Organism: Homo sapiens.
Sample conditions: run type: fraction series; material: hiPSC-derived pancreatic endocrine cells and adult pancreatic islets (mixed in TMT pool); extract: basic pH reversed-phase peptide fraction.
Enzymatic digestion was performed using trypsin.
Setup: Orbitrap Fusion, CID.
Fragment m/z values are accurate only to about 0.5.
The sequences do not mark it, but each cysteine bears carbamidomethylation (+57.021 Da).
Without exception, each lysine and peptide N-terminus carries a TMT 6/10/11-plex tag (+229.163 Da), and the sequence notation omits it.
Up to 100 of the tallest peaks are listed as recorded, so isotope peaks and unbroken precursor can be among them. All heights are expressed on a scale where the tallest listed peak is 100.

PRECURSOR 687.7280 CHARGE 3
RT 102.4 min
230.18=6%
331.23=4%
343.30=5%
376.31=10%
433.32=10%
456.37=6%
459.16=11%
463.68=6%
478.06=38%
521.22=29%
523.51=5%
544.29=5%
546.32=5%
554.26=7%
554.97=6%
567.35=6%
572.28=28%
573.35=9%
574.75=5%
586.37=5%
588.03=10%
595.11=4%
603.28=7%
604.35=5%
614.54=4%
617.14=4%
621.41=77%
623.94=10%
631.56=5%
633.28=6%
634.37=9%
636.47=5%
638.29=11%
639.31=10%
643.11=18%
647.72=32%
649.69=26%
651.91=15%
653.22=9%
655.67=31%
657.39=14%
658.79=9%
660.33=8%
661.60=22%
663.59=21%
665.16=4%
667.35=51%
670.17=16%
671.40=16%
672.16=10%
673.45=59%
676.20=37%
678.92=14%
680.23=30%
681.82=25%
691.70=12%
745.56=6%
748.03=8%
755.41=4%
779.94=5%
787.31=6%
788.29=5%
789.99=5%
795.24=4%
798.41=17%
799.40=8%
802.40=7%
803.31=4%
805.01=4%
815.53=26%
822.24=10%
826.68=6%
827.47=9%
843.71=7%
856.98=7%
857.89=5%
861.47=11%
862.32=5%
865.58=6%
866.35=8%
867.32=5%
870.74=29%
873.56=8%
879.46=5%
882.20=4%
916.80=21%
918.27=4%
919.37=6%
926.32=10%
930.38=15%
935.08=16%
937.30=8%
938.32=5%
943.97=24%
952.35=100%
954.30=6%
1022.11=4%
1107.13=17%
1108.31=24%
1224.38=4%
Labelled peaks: 331.23: b1 | 459.16: b2 | 478.06: b6++ | 544.29: a3 | 572.28: b3 | 573.35: b3 13C | 634.37: b10++ | 667.35: b4-H2O | 680.23: y6 | 681.82: parent-H2O+++ | 748.03: b12++ | 795.24: y7 | 798.41: b5 | 799.40: b5 13C | 861.47: b15-H2O++ | 866.35: y16++ | 935.08: b16-H2O++ | 943.97: b16++
Likeliest peptide: TQILLRPGASDLTGSFR, 0.99
Elemental formula: C88[13C]4H154N25[15N]O27 | Monoisotopic mass: 2060.1581 Da | Mass error: +2.0 ppm | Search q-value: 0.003 | Protein match: Dolichol-phosphate mannosyltransferase subunit 1 (DPM1, O60762) | Location: 172-188 | Neutral mass: 2060.162 Da | Cleavage: one end was not made by the enzyme